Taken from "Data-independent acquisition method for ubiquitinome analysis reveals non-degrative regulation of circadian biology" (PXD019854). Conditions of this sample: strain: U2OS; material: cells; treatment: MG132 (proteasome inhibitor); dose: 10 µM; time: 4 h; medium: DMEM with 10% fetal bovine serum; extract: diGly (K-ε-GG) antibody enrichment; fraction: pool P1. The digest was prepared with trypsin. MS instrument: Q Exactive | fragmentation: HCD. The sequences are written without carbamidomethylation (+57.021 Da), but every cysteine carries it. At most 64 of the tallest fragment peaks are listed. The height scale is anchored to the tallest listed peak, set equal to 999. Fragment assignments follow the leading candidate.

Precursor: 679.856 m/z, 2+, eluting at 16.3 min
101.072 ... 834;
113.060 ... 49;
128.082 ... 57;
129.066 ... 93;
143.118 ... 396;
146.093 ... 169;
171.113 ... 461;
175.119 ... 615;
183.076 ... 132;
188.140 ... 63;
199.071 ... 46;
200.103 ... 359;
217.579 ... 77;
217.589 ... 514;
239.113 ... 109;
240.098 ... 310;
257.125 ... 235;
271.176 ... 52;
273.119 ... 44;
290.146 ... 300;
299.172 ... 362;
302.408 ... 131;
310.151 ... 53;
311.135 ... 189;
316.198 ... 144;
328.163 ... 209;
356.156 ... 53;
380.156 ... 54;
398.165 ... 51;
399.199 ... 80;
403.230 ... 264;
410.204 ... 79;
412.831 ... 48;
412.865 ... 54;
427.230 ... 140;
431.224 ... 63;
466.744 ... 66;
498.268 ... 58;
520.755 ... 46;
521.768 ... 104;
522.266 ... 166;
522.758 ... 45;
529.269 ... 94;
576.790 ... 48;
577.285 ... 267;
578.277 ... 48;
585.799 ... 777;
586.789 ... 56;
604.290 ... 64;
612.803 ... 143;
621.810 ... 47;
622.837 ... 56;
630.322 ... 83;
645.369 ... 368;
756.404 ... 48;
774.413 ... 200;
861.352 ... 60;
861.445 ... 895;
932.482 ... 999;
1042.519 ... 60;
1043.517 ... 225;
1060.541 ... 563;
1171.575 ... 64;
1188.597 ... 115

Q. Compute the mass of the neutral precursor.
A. With 1.00728 as the proton mass, (m/z − 1.00728) × 2 = 1357.697 Da.

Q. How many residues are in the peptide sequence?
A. The peptide has 11 residues.

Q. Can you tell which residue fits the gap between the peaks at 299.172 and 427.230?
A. Gap 128.058: glutamine (Q), residue mass 128.059.

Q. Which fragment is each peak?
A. 175.119 y1, 290.146 y2, 403.230 y3, 645.369 y4, 774.413 y5, 861.445 y6, 431.224 y6(2+), 932.482 y7, 466.744 y7(2+), 1060.541 y8, 1188.597 y9, 630.322 y10(2+), 171.113 b2, 299.172 b3, 427.230 b4, 498.268 b5, 273.119 y2-NH3, 756.404 y5-H2O, 1043.517 y8-NH3, 521.768 y8-H2O(2+), 522.266 y8-NH3(2+), 1171.575 y9-NH3, 585.799 y9-H2O(2+), 621.810 y10-NH3(2+), 410.204 b4-NH3, 143.118 a2, 271.176 a3, 200.103 internal AQ, 257.125 internal QQ, 328.163 internal AQQ, 399.199 internal AQQA, 101.072 immonium Q

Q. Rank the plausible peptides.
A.
#1 VAQQASEK[GG]IDR, probability 0.99

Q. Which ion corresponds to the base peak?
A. The ion observed at m/z 932.482 is y7. It represents the last 7 residues (ASEKIDR), charge 1+.

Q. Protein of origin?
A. Tubulin-specific chaperone D (TBCD, Q9BTW9), residues 906 to 916.

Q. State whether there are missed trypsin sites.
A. Zero.

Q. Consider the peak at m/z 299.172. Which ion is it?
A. The m/z 299.172 peak is b3, meaning the first 3 residues (VAQ), charge 1+.